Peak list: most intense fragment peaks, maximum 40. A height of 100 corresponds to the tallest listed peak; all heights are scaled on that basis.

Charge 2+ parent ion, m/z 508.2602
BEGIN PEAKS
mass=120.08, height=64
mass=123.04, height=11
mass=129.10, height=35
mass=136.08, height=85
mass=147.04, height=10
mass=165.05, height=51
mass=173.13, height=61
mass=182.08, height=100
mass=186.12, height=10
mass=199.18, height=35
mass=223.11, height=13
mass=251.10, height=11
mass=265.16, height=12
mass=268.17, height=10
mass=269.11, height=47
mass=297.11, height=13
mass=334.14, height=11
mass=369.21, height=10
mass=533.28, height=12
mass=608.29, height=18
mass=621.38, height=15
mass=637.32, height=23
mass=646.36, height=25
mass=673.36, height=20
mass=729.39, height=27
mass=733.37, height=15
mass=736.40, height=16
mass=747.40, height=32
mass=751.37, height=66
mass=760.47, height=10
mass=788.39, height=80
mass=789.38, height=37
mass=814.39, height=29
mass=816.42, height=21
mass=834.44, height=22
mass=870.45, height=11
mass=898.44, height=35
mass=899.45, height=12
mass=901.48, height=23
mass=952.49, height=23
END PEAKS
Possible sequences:
1. KSYPGLTSY (confidence 99%)
Modified residues: none
Calculated mass: 1014.5022 Da
Matched intensity: 37%
Protein: Neutrophil gelatinase-associated lipocalin (LCN2, P80188)
Residues: 118-126
Order taken from the database: K1-Y3, P4-G5
Explained peaks: 182.08 y1; 136.08 immonium Y; 269.11 y2; 747.40 b7; 729.39 b7-H2O; 646.36 b6; 637.32 y6; 834.44 b8; 816.42 b8-H2O; 533.28 b5; 251.10 y2-H2O; 369.21 int. PGLT; 268.17 int. PGL

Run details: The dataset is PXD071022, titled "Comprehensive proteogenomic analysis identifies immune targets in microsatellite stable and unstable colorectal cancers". The sample originates from Homo sapiens. The peptides were measured without protease digestion. Spectra from Orbitrap Ascend.